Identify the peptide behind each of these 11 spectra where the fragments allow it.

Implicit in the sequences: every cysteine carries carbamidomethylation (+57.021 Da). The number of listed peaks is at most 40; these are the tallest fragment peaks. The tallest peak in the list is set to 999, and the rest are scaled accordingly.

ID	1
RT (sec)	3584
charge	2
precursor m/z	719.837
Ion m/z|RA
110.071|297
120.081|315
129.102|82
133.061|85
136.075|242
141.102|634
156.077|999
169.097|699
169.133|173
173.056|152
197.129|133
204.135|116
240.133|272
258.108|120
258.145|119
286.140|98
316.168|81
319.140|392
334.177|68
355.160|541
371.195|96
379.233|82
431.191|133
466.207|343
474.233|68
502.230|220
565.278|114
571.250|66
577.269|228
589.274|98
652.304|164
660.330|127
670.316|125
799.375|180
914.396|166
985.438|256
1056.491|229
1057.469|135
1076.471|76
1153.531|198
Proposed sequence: DGLPAADFSVFYH 0.99
Formula: C68H91N15O20
Calculated monoisotopic mass: 1437.6565 Da
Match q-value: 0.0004
Stretches of unproven order: D1-G2
Peaks accounted for: Imm-H at 110.07; Imm-F at 120.08; Imm-Y at 136.08; internal PA-CO at 141.10; y(1)+ at 156.08; internal PA at 169.10; b(2)+ at 173.06; internal PAA at 240.13; internal AAD at 258.11; a(3)+ at 258.15; b(3)+ at 286.14; internal FSV-H2O at 316.17; y(2)+ at 319.14; internal FSV at 334.18; internal PAAD at 355.16; y(3)+ at 466.21; internal PAADF at 502.23; y(4)+ at 565.28; y(10)++ at 577.27; y(5)+ at 652.30; y(6)+ at 799.38; y(7)+ at 914.40; y(8)+ at 985.44; y(9)+ at 1056.49; y(10)+ at 1153.53

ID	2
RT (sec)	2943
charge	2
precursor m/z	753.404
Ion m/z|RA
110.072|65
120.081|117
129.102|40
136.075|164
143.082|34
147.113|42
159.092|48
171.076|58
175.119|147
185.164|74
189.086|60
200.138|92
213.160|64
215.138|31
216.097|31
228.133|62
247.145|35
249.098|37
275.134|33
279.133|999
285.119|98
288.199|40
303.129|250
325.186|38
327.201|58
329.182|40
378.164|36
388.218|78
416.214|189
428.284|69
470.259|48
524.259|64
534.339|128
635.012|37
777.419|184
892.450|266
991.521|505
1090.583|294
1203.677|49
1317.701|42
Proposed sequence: STNLVVDQDFVLR 0.99
Formula: C66H108N18O22
Calculated monoisotopic mass: 1504.7886 Da
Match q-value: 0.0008
Stretches of unproven order: S1-T2, Q8-D9, F10-V11
Peaks accounted for: Imm-F at 120.08; b(2)-H2O+ at 171.08; y(1)+ at 175.12; internal LV-CO at 185.16; b(2)+ at 189.09; internal NL-CO at 200.14; internal LV at 213.16; internal TN at 216.10; internal NL at 228.13; internal FV at 247.15; a(3)+ at 275.13; b(3)-H2O+ at 285.12; y(2)+ at 288.20; b(3)+ at 303.13; internal NLV at 327.20; internal TNL at 329.18; a(4)+ at 388.22; b(4)+ at 416.21; y(4)+ at 534.34; y(6)+ at 777.42; y(7)+ at 892.45; y(8)+ at 991.52; y(9)+ at 1090.58; y(10)+ at 1203.68; y(11)+ at 1317.70

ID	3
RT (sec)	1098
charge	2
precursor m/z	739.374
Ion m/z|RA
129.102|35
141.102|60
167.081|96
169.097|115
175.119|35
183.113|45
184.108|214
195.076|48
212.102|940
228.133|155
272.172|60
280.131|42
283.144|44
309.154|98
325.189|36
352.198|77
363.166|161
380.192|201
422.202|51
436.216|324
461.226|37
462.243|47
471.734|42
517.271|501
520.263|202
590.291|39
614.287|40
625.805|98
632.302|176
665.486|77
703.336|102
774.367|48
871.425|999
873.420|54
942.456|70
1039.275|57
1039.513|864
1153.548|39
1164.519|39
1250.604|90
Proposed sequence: LNPNPAPAAN(+0.98)SSAPR 0.99
Formula: C62H100N20O22
Calculated monoisotopic mass: 1476.7321 Da
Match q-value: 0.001
Stretches of unproven order: L1-N2, S11-A13
Peaks accounted for: internal PA-CO at 141.10; internal PA at 169.10; y(1)+ at 175.12; internal NP-CO at 184.11; internal NP at 212.10; b(2)+ at 228.13; y(2)+ at 272.17; internal PNP at 309.15; b(3)+ at 325.19; internal PNPA at 380.19; b(4)-NH3+ at 422.20; y(9)++ at 436.22; y(10)++ at 471.73; y(5)+ at 517.27; y(11)++ at 520.26; b(6)-NH3+ at 590.29; y(6)-H2O+ at 614.29; y(13)++ at 625.81; y(6)+ at 632.30; y(7)+ at 703.34; y(8)+ at 774.37; y(9)+ at 871.43; y(10)+ at 942.46; y(11)+ at 1039.51; y(12)+ at 1153.55; y(13)+ at 1250.60

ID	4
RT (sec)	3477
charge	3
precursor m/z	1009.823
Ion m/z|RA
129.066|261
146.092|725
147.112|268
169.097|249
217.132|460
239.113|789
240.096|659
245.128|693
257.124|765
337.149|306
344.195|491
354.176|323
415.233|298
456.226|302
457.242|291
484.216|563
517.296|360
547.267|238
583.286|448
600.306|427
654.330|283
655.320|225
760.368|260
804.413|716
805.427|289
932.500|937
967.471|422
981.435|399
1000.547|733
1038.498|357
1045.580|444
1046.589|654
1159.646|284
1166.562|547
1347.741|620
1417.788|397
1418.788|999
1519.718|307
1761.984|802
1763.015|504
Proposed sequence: YAMPLM(+31.99)IEPLVM(+15.99)APAGQGAAYGSLGDVEK 0.25; alternatively YAM(+31.99)PLMIEPLVM(+15.99)APAGQGAAYGSLGDVEK 0.15
Too few site-determining ions to place the modification firmly.
Peaks accounted for for the first candidate: y(1)+ at 147.11; y(5)+ at 547.27; y(16)++ at 760.37; y(8)+ at 804.41; y(9)+ at 967.47; b(8)+ at 981.44; y(10)+ at 1038.50; y(12)+ at 1166.56; y(16)+ at 1519.72

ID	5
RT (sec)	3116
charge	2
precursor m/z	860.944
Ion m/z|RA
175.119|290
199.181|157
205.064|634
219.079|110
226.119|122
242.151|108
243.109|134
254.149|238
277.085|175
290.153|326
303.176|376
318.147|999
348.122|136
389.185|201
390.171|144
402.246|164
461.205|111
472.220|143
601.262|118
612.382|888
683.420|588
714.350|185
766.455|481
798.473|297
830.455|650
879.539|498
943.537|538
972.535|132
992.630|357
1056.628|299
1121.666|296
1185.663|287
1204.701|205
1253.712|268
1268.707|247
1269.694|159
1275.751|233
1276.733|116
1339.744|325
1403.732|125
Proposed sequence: MGLAM(+31.99)ELIM(+15.99)APLVQR 0.90
Formula: C73H129N19O22S3
Calculated monoisotopic mass: 1719.8722 Da
Stretches of unproven order: M1-M5, P11-L12
Peaks accounted for: y(1)+ at 175.12; internal GLA at 242.15; y(2)+ at 303.18; y(3)+ at 402.25; y(5)+ at 612.38; y(6)+ at 683.42; y(7)-CH4SO+ at 766.46; y(7)+ at 830.46; y(8)-CH4SO+ at 879.54; y(8)+ at 943.54; y(9)+ at 1056.63; y(10)-CH4SO+ at 1121.67; y(10)+ at 1185.66

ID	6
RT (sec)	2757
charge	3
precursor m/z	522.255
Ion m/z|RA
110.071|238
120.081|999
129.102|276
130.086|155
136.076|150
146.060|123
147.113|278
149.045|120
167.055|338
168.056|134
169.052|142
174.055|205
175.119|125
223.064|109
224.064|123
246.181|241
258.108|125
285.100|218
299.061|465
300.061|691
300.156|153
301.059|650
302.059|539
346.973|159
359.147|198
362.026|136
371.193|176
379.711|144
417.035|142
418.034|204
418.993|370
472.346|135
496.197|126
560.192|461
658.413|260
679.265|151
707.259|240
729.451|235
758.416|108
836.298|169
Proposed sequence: HM(+15.99)GW(+31.99)FEAADLIVK 0.85
Formula: C71H105N17O21S
Calculated monoisotopic mass: 1563.7392 Da
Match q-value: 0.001
Stretches of unproven order: H1-M2, G3-W4, A8-D9
Peaks accounted for: Imm-H at 110.07; Imm-F at 120.08; y(1)-H2O+ at 129.10; y(1)-NH3+ at 130.09; y(1)+ at 147.11; y(2)+ at 246.18; internal AAD at 258.11; b(2)+ at 285.10; internal ADL at 300.16; internal AADL at 371.19; y(4)+ at 472.35; b(4)+ at 560.19; y(6)+ at 658.41; a(5)+ at 679.27; b(5)+ at 707.26; y(7)+ at 729.45; b(6)+ at 836.30

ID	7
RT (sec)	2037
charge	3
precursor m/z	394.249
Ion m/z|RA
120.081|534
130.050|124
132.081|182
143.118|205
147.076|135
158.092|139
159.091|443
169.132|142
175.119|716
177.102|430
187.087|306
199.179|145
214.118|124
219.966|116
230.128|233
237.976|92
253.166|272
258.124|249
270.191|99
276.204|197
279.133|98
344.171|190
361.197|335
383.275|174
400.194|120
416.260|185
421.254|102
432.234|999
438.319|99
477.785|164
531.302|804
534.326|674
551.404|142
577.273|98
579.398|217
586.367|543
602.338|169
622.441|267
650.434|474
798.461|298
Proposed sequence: ILRPVAVAWR 0.99
Formula: C56H93N17O11
Calculated monoisotopic mass: 1179.7240 Da
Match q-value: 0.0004
Stretches of unproven order: P4-V5
Peaks accounted for: y(1)-NH3+ at 158.09; Imm-W at 159.09; y(1)+ at 175.12; a(2)+ at 199.18; internal AW-CO at 230.13; internal AW at 258.12; internal LR at 270.19; y(2)-NH3+ at 344.17; y(2)+ at 361.20; b(3)+ at 383.28; y(3)+ at 432.23; y(8)++ at 477.79; y(4)+ at 531.30; y(9)++ at 534.33; a(5)+ at 551.40; b(5)+ at 579.40; y(5)+ at 602.34; a(6)+ at 622.44; b(6)+ at 650.43; y(7)+ at 798.46

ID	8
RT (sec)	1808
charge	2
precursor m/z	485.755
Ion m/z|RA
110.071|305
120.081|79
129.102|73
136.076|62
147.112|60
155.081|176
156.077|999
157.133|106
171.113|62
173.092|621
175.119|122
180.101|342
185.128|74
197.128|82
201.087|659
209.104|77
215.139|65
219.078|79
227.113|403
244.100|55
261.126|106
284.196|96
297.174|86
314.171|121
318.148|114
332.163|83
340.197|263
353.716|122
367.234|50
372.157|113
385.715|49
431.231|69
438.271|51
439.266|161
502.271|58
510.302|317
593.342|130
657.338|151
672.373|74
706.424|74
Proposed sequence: AELM(+15.99)AVLAH 0.99
Formula: C42H71N11O13S
Calculated monoisotopic mass: 969.4954 Da
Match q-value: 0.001
Stretches of unproven order: A1-E2
Peaks accounted for: Imm-H at 110.07; y(1)+ at 156.08; internal LA-CO at 157.13; internal AV at 171.11; a(2)+ at 173.09; internal LA at 185.13; b(2)+ at 201.09; y(2)-H2O+ at 209.10; internal M(+15.99)A at 219.08; y(2)+ at 227.11; internal LM(+15.99) at 261.13; internal AVL at 284.20; b(3)+ at 314.17; internal M(+15.99)AV at 318.15; internal LM(+15.99)A at 332.16; y(3)+ at 340.20; y(7)-CH4SO++ at 353.72; y(7)++ at 385.72; internal LM(+15.99)AV at 431.23; y(4)+ at 439.27; y(5)+ at 510.30; y(6)-CH4SO+ at 593.34; y(6)+ at 657.34; y(7)-CH4SO+ at 706.42

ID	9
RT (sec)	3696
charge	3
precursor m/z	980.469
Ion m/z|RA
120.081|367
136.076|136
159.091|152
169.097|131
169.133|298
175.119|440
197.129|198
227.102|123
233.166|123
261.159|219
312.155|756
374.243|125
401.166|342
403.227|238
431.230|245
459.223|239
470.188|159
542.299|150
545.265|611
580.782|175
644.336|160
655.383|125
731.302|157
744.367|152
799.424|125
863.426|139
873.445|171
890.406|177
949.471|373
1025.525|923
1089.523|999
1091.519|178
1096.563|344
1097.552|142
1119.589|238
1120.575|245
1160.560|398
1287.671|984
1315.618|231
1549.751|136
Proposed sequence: FLLANLN(+0.98)GFEPSTDCVAPEDM(+15.99)VVLDR 0.60; alternatively FLLANLNGFEPSTDCVAPEDM(+15.99)VVLDR isolated at M+1 0.20; alternatively FLLAN(+0.98)LNGFEPSTDCVAPEDM(+15.99)VVLDR 0.05
Either deamidation, or the instrument picked a heavier isotope.
Peaks accounted for for the first candidate: Imm-F at 120.08; y(1)+ at 175.12; a(2)+ at 233.17; b(2)+ at 261.16; b(3)+ at 374.24; internal PSTD at 401.17; y(3)+ at 403.23; b(5)-NH3+ at 542.30; y(9)++ at 545.27; y(10)++ at 580.78; b(6)-NH3+ at 655.38; y(7)-CH4SO+ at 799.42; y(7)+ at 863.43; y(9)-CH4SO+ at 1025.53; y(9)+ at 1089.52; y(10)-CH4SO+ at 1096.56; b(10)+ at 1120.58; y(10)+ at 1160.56

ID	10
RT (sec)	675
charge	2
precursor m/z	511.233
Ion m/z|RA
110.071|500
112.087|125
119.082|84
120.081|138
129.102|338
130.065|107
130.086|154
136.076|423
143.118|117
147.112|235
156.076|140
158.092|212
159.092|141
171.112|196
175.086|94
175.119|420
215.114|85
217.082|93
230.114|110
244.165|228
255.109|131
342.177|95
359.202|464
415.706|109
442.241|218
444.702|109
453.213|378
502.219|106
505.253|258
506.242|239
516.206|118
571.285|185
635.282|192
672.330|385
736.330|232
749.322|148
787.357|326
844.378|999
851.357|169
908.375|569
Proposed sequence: IGN(+0.98)TEM(+15.99)PSR 0.99
Formula: C40H68N12O17S
Calculated monoisotopic mass: 1020.4546 Da
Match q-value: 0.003
Stretches of unproven order: P7-S8
Peaks accounted for: Imm-R-NH3 at 112.09; a(2)+ at 143.12; y(1)-NH3+ at 158.09; b(2)+ at 171.11; y(1)+ at 175.12; y(3)-NH3+ at 342.18; y(3)+ at 359.20; y(4)-CH4SO+ at 442.24; y(4)+ at 506.24; y(5)-CH4SO+ at 571.29; y(5)+ at 635.28; y(6)-CH4SO+ at 672.33; y(6)+ at 736.33; y(7)-CH4SO+ at 787.36; y(8)-CH4SO+ at 844.38; y(7)+ at 851.36; y(8)+ at 908.38

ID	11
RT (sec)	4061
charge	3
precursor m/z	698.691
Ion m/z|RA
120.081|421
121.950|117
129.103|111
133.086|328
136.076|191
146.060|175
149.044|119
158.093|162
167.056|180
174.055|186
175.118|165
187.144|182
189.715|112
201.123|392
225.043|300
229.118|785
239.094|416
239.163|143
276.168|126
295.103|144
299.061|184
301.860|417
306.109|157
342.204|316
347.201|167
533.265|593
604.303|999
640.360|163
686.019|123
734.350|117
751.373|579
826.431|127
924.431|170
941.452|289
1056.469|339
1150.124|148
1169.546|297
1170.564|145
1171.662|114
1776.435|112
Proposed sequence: VEILNAADVIDW(+3.99)FAGEATR 0.90
Formula: C93H144N24O31
Calculated monoisotopic mass: 2093.0429 Da
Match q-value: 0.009
Stretches of unproven order: V1-E2, L4-A6, A7-D8, G15-E16
Peaks accounted for: Imm-F at 120.08; y(1)-NH3+ at 158.09; y(1)+ at 175.12; a(2)+ at 201.12; b(2)+ at 229.12; y(2)+ at 276.17; internal DW(+3.99) at 306.11; b(3)+ at 342.20; y(3)+ at 347.20; y(5)+ at 533.27; y(6)+ at 604.30; b(6)+ at 640.36; y(7)-NH3+ at 734.35; y(7)+ at 751.37; b(8)+ at 826.43; y(8)-NH3+ at 924.43; y(8)+ at 941.45; y(9)+ at 1056.47; y(10)+ at 1169.55

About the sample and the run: Protease for the digest: trypsin. The peptide ions were fragmented by HCD; the mass spectrometer was Q Exactive.